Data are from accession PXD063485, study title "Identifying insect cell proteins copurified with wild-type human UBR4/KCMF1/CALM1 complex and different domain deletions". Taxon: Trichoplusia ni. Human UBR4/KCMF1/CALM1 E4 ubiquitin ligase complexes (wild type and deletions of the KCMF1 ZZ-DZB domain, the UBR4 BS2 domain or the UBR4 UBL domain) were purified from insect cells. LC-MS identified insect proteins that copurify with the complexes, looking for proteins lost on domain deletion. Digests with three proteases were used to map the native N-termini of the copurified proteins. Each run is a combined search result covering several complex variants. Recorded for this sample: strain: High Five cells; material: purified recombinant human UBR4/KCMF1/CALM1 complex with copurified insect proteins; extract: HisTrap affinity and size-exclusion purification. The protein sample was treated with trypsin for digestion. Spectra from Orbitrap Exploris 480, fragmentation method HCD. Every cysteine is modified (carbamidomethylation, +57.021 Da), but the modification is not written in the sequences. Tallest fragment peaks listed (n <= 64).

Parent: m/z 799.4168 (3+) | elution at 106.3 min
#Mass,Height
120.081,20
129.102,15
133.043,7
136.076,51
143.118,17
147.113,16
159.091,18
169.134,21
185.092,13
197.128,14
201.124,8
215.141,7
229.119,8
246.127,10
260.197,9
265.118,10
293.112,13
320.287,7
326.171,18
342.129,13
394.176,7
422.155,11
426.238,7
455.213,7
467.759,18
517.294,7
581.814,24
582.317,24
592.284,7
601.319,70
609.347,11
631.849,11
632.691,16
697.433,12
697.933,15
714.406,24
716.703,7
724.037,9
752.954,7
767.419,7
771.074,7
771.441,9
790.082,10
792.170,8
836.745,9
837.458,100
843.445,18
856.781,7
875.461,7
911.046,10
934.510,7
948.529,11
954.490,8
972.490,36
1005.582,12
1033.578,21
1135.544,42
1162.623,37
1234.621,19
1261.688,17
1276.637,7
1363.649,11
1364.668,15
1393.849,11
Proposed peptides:
- ARLGPGGLDPVEVYEELPDELK: 99%
PTMs: none; Elemental formula: C107H170N26O36; Monoisotopic mass: 2395.2271 Da; Precursor mass error: +0.6 ppm; Backbone bonds with an ion: 12 of 21; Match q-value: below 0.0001; From protein: Hsp90 co-chaperone Cdc37 (LOC113499391, A0A7E5W5A9); Residues: 283-304; Protein's organism: Trichoplusia ni; Order not shown by the fragments: A1-G7, L8-D9, P18-E20
Fragment assignments: 129.102 (y1-H2O+); 136.076 (imm(Y)); 147.113 (y1+); 169.134 (int. PV-CO); 197.128 (int. PV); 201.124 (int. LD-CO); 229.119 (int. LD); 260.197 (y2+); 265.118 (int. YE-CO); 293.112 (int. YE); 326.171 (int. LDP); 342.129 (int. PDE); 422.155 (int. YEE); 455.213 (int. ELPD); 467.759 (b10++); 517.294 (b11++); 581.814 (b12++); 582.317 (b12++ isotope); 601.319 (y5+); 609.347 (b7+); 714.406 (y6+); 837.458 (b9+); 843.445 (y7+); 934.510 (b10+); 972.490 (y8+); 1005.582 (a11+); 1033.578 (b11+); 1135.544 (y9+); 1162.623 (b12+); 1234.621 (y10+); 1261.688 (b13+)